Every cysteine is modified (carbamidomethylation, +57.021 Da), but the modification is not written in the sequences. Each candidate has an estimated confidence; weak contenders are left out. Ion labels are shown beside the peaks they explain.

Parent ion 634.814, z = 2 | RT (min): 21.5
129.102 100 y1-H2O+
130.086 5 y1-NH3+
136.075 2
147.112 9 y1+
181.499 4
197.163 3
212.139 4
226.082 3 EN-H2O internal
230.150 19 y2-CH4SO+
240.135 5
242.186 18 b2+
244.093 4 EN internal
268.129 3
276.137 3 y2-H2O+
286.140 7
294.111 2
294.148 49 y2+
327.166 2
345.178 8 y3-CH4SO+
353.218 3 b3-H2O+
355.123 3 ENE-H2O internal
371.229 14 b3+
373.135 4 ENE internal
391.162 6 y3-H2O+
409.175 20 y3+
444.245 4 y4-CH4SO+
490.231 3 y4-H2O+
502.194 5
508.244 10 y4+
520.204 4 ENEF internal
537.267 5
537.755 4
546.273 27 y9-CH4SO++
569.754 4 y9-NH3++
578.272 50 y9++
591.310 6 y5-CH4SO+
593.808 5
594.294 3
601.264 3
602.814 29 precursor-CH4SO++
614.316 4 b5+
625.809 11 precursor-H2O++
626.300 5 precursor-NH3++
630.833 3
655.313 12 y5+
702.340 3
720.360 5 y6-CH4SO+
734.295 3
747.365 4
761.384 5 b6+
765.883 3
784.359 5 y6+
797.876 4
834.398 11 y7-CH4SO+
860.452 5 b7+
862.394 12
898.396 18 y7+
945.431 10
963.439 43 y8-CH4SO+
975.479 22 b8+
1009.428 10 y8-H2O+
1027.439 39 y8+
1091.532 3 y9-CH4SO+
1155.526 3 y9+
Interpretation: IKENEFVDM(ox)K (0.99)
Modifications: oxidation on M9
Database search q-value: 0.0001
From protein: DUF6821 domain-containing protein (KIW84_012363, A0A9D5BHD1)
Residues: 75-84
Taxon: Pisum sativum
Measured neutral mass: 1267.613 Da

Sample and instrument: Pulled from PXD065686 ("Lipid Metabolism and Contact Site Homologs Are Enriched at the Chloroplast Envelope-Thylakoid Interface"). organism=Lathyrus oleraceus. Experimental condition: material: chloroplast membrane fraction; extract: sucrose gradient membrane fraction, in-gel tryptic digest. The digest was prepared with trypsin. The peptides were measured on Orbitrap Eclipse.